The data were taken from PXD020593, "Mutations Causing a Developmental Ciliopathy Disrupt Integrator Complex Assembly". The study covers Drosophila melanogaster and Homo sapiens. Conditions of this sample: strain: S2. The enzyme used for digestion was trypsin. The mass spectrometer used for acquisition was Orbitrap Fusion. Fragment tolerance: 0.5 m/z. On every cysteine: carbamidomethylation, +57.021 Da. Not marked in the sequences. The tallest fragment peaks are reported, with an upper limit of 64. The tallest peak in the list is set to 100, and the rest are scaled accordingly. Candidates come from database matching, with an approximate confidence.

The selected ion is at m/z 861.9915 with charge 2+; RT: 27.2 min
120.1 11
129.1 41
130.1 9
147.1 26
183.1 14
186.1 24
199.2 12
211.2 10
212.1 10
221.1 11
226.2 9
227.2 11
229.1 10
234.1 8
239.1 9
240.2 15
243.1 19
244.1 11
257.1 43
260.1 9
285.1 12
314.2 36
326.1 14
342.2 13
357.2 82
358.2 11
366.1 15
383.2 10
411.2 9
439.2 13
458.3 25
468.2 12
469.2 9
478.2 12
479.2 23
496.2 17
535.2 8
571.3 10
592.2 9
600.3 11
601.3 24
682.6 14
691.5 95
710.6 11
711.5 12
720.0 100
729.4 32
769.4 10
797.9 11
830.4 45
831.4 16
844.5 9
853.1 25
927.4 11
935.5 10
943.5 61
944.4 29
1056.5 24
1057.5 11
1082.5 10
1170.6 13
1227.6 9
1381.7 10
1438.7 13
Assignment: GAGVGPGGNILTGTLTPIK - 99%
Modifications: none | Molecular formula: C76H131N21O24 | Mass error: +0.5 ppm | Bonds covered: 16 of 18 | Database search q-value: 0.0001 | Observed mass: 1721.968 Da | Order taken from the database: G1-A2, G13-T14
Peak identities: 129.1 is b2, 147.1 is y1, 186.1 is b3, 243.1 is y2-NH3, 257.1 is a4, 260.1 is y2, 285.1 is b4, 314.2 is a5, 342.2 is b5, 357.2 is y3, 358.2 is y3 M+1, 411.2 is a6, 439.2 is b6, 458.3 is y4, 468.2 is a7, 478.2 is b7-H2O, 496.2 is b7, 535.2 is b8-H2O, 571.3 is y5, 691.5 is y14++, 720.0 is y15++, 729.4 is y7, 769.4 is y16++, 797.9 is y17++, 830.4 is y8, 831.4 is y8 M+1, 853.1 is p-H2O++, 943.5 is y9, 944.4 is y9 M+1, 1056.5 is y10, 1057.5 is y10 M+1, 1170.6 is y11, 1227.6 is y12, 1381.7 is y14, 1438.7 is y15